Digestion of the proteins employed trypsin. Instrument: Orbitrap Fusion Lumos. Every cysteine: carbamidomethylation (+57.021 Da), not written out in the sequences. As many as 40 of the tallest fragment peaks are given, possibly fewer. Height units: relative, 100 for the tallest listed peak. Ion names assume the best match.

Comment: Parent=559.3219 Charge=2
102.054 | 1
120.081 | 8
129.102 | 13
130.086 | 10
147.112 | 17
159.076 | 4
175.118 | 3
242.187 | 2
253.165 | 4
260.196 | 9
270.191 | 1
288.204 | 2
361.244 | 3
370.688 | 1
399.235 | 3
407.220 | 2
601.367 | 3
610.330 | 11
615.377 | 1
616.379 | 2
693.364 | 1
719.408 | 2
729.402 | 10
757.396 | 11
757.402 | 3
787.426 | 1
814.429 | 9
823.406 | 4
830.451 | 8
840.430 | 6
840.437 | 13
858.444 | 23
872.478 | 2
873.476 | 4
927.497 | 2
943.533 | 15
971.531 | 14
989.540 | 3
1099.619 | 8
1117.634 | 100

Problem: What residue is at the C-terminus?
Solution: K (lysine).

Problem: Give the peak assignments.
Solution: 102.05 -> imm E; 120.08 -> imm F; 129.10 -> y1-H2O; 130.09 -> y1-NH3; 147.11 -> y1; 242.19 -> y2-H2O; 253.17 -> b2-NH3; 260.20 -> y2; 270.19 -> b2; 361.24 -> y3; 370.69 -> b6-NH3++; 399.24 -> b3; 610.33 -> b5; 719.41 -> y6; 729.40 -> a6; 757.40 -> b6; 830.45 -> a7; 840.44 -> b7-H2O; 858.44 -> b7; 943.53 -> a8; 971.53 -> b8; 1117.63 -> precursor

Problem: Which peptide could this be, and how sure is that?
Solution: LREPNFTLK
How sure: 99%
Lower-ranked matches: n/a

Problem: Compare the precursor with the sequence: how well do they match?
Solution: Theoretical m/z = 559.3218, thus error = +0.1 ppm.

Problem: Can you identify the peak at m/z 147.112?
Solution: For m/z 147.112, the assignment is y1: the last residue (K), charge 1+.

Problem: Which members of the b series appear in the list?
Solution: b2, b3, b5, b6, b7 and b8.